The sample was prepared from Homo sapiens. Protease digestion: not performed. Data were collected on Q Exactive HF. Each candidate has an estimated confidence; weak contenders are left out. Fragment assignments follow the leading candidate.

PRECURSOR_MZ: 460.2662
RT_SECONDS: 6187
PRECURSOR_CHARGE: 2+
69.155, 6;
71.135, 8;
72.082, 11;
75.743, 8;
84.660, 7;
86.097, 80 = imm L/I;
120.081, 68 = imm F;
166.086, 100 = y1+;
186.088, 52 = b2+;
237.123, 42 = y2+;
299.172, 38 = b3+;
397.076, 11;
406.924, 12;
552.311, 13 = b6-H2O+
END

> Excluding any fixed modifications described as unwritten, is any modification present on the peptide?
No, there is none to report.

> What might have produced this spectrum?
GQLLGTIAF
Estimated probability: 98%

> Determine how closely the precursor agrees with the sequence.
+0.4 ppm, based on a calculated m/z of 460.2660.

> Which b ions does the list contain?
b2 and b3.

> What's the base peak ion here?
m/z 166.086 is due to y1+, that is, the last residue (F), charge 1+.

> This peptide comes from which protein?
Mitogen-activated protein kinase kinase kinase 1 (MAP3K1, Q13233), residues 1407 to 1415.